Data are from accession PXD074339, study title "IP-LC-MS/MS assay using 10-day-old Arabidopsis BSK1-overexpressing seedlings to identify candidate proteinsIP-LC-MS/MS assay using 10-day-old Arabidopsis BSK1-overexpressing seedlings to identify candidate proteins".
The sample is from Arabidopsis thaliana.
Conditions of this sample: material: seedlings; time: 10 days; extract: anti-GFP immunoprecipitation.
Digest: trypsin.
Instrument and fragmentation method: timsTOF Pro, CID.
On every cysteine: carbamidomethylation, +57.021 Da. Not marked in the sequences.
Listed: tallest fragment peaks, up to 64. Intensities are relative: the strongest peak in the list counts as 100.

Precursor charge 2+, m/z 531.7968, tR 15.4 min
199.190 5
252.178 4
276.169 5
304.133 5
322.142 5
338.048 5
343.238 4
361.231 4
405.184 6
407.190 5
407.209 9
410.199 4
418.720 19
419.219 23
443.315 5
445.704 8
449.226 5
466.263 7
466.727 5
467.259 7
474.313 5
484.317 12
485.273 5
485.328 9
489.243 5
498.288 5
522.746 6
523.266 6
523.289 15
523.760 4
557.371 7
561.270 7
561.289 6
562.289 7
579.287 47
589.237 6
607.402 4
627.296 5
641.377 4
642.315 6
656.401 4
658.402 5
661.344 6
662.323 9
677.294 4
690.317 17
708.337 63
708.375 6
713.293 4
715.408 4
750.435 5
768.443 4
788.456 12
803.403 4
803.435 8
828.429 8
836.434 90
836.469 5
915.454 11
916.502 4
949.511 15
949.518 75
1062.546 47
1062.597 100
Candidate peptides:
1. LLKETAMEK, near certain, 99%
Intensity explained: 50% | Bond coverage: 6 of 8
Assigned peaks:
199.190 5 none
252.178 4 none
276.169 5 none
304.133 5 none
322.142 5 none
338.048 5 none
343.238 4 none
361.231 4 none
405.184 6 none
407.190 5 y3
407.209 9 none
410.199 4 y7-NH3 2+
418.720 19 y7 2+
419.219 23 none
443.315 5 none
445.704 8 none
449.226 5 none
466.263 7 y8-H2O 2+
466.727 5 none
467.259 7 none
474.313 5 none
484.317 12 b4
485.273 5 none
485.328 9 none
489.243 5 none
498.288 5 none
522.746 6 none
523.266 6 none
523.289 15 prec-NH3 2+
523.760 4 none
557.371 7 none
561.270 7 y5-H2O
561.289 6 none
562.289 7 none
579.287 47 y5
589.237 6 none
607.402 4 none
627.296 5 none
641.377 4 none
642.315 6 none
656.401 4 b6
658.402 5 none
661.344 6 none
662.323 9 none
677.294 4 none
690.317 17 y6-H2O
708.337 63 y6
708.375 6 none
713.293 4 none
715.408 4 none
750.435 5 none
768.443 4 none
788.456 12 none
803.403 4 none
803.435 8 none
828.429 8 none
836.434 90 y7
836.469 5 none
915.454 11 none
916.502 4 b8
949.511 15 y8
949.518 75 none
1062.546 47 none
1062.597 100 prec